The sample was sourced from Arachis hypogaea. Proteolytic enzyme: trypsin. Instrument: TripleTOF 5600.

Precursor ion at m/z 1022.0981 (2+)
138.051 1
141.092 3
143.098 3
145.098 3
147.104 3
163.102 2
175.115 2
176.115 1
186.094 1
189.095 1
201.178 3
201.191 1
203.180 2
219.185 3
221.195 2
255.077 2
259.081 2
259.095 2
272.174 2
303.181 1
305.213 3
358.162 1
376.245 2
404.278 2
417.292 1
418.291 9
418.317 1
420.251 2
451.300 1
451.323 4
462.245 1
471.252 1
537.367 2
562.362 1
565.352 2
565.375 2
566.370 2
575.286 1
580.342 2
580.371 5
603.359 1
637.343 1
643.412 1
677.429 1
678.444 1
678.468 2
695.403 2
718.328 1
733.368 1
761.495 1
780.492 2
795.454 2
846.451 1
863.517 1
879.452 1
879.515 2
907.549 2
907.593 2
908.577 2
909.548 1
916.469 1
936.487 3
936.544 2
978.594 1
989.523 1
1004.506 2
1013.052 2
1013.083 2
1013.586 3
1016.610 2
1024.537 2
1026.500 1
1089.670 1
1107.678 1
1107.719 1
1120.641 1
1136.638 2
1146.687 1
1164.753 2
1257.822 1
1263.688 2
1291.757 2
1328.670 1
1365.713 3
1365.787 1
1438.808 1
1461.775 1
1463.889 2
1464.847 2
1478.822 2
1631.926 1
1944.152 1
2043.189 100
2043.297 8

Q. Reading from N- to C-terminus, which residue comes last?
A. K = lysine.

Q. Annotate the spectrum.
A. 451.323: y1, 580.371: y2, 936.487: y6, 1365.713: y10, 1478.822: y11, 418.291: b1, 565.375: b2, 678.444: b3, 907.549: b5, 1107.678: b7, 1461.775: y11-NH3, 761.495: b4-H2O, 1089.670: b7-H2O, 1146.687: b8-H2O, 537.367: a2, 1013.083: p-H2O^2, 1013.586: p-NH3^2, 305.213: cleaved tag

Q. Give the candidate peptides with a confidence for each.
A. (itraq8)-LFLTQLSGPSDEK(itraq8)
Match probability: 99%

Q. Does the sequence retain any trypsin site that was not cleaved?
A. No.